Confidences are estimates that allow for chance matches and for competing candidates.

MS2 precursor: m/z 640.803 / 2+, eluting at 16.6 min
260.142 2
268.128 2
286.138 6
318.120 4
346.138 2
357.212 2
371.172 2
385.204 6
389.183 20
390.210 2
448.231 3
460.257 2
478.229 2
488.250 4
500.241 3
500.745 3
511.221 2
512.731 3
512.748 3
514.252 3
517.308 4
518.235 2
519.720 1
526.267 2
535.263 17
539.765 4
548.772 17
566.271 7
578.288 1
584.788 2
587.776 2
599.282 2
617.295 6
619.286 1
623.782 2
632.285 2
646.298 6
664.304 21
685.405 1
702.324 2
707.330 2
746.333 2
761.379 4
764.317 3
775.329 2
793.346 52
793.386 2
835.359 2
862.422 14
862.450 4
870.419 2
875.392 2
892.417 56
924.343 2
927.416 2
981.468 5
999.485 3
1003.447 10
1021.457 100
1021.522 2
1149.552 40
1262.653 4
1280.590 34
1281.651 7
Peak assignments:
| m/z | ion |
|---|---|
| 448.231 | y3 |
| 535.263 | y4 |
| 664.304 | y5 |
| 793.346 | y6 |
| 892.417 | y7 |
| 1021.457 | y8 |
| 1149.552 | y9 |
| 260.142 | b2 |
| 389.183 | b3 |
| 488.250 | b4 |
| 617.295 | b5 |
| 746.333 | b6 |
| 318.120 | y2-NH3 |
| 518.235 | y4-NH3 |
| 646.298 | y5-H2O |
| 775.329 | y6-H2O |
| 875.392 | y7-NH3 |
| 1003.447 | y8-H2O |
| 566.271 | y9-H2O++ |
| 371.172 | b3-H2O |
| 599.282 | b5-H2O |
| 460.257 | a4 |
| 632.285 | precursor-NH3++ |
| 1280.590 | precursor |
| 357.212 | internal-KEV |
Interpretation: MKEVEESIC[Carbamidomethyl]R (near certain, 99%)
Chemical formula: C51H89N15O19S2
Theoretical neutral mass: 1279.5901 Da
Intensity explained: 75%
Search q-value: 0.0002
Measured neutral mass: 1279.591 Da
Residues the ladder does not order: I8-R10

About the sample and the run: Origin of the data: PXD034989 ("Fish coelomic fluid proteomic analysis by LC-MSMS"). The proteins underwent trypsin digestion. The experiment used timsTOF Pro as its mass spectrometer.